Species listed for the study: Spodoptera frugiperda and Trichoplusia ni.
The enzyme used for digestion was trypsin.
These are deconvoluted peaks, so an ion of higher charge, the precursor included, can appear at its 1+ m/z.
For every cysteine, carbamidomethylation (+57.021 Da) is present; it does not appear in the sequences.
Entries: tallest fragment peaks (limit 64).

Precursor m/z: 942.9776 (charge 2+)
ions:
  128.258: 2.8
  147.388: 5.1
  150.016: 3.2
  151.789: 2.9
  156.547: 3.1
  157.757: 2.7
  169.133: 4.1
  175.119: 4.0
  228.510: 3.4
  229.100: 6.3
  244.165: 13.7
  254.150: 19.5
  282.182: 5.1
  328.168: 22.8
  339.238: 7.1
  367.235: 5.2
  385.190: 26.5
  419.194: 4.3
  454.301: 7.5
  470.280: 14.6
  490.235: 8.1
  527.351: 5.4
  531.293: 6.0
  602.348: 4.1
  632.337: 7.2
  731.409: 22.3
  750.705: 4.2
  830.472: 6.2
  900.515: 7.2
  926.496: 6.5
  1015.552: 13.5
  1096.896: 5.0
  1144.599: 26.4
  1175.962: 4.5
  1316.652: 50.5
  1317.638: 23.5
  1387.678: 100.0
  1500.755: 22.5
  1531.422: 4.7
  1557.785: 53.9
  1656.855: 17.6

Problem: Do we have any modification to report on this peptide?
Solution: No modifications to list.

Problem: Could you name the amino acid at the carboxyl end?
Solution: R, arginine.

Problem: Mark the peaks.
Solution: 175.119 [y1 +R], 531.293 [y5], 632.337 [y6 +T], 731.409 [y7 +V], 830.472 [y8 +V], 1015.552 [y10 +NA], 1144.599 [y11 +E], 1316.652 [y13 +GD], 1387.678 [y14 +A], 1500.755 [y15 +I], 1557.785 [y16 +G], 1656.855 [y17 +V], 229.100 [b2 +MP], 328.168 [b3 +V], 385.190 [b4 +G], 254.150 [internal-PVG], 367.235 [internal-PVGI]

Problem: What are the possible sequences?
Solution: MPVGIAGDENAVVTGELGR, probability 0.99

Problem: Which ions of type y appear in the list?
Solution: y1, y5, y6, y7, y8, y10, y11, y13, y14, y15, y16 and y17.

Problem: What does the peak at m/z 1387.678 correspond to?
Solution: The ion observed at m/z 1387.678 is y14. It represents the last 14 residues (AGDENAVVTGELGR), charge 1+.